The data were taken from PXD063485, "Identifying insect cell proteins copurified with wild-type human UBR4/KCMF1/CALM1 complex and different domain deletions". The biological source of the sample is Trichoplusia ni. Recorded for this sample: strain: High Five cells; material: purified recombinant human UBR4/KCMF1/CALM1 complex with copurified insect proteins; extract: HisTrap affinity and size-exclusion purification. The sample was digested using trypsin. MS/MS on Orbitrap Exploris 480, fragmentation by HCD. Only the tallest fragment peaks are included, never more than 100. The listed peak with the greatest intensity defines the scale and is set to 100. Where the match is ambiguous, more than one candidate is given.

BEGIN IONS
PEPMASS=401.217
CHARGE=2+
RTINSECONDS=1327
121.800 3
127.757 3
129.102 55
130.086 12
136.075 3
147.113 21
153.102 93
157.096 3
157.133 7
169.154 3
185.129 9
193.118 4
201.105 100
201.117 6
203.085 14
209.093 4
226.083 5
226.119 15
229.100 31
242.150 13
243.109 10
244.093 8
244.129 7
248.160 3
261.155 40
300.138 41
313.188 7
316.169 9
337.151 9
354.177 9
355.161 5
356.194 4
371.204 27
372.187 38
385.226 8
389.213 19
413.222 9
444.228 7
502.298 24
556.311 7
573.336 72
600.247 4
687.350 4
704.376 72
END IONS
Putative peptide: PMAIQNK 99%
Modified residues: none; Calculated mass: 800.4215 Da; Bond coverage: 6 of 6; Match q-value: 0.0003; Taxon: Trichoplusia ni; Precursor neutral mass: 800.419 Da; Residues whose order the peaks leave open: none
Peak labels: 147.113 is y1, 261.155 is y2, 389.213 is y3, 502.298 is y4, 573.336 is y5, 704.376 is y6, 229.100 is b2, 300.138 is b3, 413.222 is b4, 129.102 is y1-H2O, 130.086 is y1-NH3, 244.129 is y2-NH3, 371.204 is y3-H2O, 372.187 is y3-NH3, 556.311 is y5-NH3, 687.350 is y6-NH3, 201.105 is a2, 385.226 is a4, 157.133 is internal AI-CO, 185.129 is internal AI, 203.085 is internal MA, 242.150 is internal IQ, 243.109 is internal QN, 313.188 is internal AIQ, 316.169 is internal MAI, 356.194 is internal IQN, 444.228 is internal MAIQ